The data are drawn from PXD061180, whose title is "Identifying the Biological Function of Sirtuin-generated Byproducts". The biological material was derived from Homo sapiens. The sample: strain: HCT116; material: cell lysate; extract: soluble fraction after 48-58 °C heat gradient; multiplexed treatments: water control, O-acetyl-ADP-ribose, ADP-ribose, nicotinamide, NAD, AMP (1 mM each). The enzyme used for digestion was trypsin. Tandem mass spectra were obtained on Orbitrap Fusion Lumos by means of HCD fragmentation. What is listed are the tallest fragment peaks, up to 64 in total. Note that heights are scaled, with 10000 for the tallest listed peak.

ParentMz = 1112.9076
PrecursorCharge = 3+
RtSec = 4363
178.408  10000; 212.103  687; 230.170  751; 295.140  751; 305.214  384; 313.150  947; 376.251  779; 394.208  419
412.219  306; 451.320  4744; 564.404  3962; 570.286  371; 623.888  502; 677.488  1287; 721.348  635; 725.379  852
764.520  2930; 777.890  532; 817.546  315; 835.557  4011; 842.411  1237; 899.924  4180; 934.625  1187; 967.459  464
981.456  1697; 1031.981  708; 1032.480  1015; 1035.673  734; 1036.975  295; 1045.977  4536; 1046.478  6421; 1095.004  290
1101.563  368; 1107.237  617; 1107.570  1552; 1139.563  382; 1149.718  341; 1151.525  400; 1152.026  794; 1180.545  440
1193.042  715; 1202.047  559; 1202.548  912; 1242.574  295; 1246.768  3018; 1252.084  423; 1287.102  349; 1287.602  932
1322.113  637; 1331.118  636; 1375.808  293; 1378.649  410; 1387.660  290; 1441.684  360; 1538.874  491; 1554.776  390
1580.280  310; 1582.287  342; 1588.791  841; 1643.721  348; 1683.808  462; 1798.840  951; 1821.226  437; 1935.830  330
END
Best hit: [TMTpro]-AAYDREESTNLEDYEPNTVASLLK[TMTpro] - 0.99
Chemical formula: C133[13C]14H232N32[15N]4O51 | Calculated monoisotopic mass: 3335.7018 Da | Mass error: -0.3 ppm | Explained intensity: 76% | Bond coverage: 17 of 23 | Protein's organism: Homo sapiens | Measured neutral mass: 3335.701 Da | Stretches of unproven order: A2-D4, R5-E7, S8-N10
What each peak is:
212.103,internal-PN
295.140,internal-PNT-H2O
305.214,whole tag
313.150,internal-PNT
376.251,b1
412.219,internal-PNTV
451.320,y1
564.404,y2
570.286,b7++
623.888,y9++
677.488,y3
721.348,b10++
725.379,b4
764.520,y4
777.890,b11++
817.546,y5-H2O
835.557,y5
842.411,b12++
899.924,b13++
934.625,y6
981.456,b14++
1035.673,y7
1036.975,b15-H2O++
1045.977,b15++
1046.478,b15++ isotope
1107.237,prec-NH3+++
1107.570,prec-NH3+++ isotope
1139.563,b7
1149.718,y8
1151.525,b17++
1152.026,b17++ isotope
1193.042,b18-H2O++
1202.047,b18++
1202.548,b18++ isotope
1242.574,b19-H2O++
1246.768,y9
1287.102,b20++
1287.602,b20++ isotope
1322.113,b21-NH3++
1375.808,y10
1378.649,b22-NH3++
1441.684,b10
1538.874,y11
1554.776,b11
1683.808,b12
1798.840,b13